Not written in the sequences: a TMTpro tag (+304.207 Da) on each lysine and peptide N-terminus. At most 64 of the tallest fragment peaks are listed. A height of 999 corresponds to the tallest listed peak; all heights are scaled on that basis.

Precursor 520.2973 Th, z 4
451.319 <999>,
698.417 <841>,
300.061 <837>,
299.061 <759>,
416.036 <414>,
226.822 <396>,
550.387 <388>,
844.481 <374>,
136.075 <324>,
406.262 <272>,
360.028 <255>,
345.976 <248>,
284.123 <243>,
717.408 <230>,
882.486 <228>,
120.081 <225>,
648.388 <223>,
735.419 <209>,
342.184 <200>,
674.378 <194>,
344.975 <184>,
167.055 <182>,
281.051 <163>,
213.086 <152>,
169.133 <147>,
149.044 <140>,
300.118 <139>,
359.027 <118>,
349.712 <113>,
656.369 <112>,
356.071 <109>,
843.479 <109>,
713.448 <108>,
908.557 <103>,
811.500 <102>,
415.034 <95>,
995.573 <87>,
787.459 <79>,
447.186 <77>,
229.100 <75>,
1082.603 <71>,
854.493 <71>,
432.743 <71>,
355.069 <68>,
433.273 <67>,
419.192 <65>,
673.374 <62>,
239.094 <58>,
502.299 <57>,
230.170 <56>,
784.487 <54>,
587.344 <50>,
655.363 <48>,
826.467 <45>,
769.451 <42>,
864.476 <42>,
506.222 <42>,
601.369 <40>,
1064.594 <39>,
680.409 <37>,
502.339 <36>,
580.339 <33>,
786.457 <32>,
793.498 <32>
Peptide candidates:
* TIESFLSPDAYVK	secure
PTMs: only the fixed ones | Elemental formula: C84[13C]14H154N16[15N]4O28 | Monoisotopic mass: 2077.1593 Da | Precursor mass error: +0.4 ppm | Intensity explained: 35% | From protein: Tail-specific protease (prc, Q6MP94) | Organism: Bdellovibrio bacteriovorus | Precursor neutral mass: 2077.160 Da
Assigned peaks: Imm-F (120.081) | Imm-Y (136.075) | int(PDA) (284.123) | int(SPD) (300.118) | b_1 (406.262) | int(PDAY) (447.186) | y_1 (451.319) | y_2 (550.387) | b_3 (648.388) | y_3 (713.448) | b_4-H2O (717.408) | b_4 (735.419) | y_4 (784.487) | a_5 (854.493) | b_5-H2O (864.476) | b_5 (882.486) | b_6 (995.573) | b_7-H2O (1064.594) | b_7 (1082.603)

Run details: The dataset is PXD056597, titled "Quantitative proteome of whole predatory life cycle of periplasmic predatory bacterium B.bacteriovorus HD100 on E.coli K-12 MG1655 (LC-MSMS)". organism=Bdellovibrio bacteriovorus HD100. Recorded for this sample: strain: HD100 and K-12 MG1655; material: cell pellet; genotype: wild type; medium: Ca/HEPES buffer. The peptides come from proteins digested with trypsin. MS used: Orbitrap Fusion Lumos.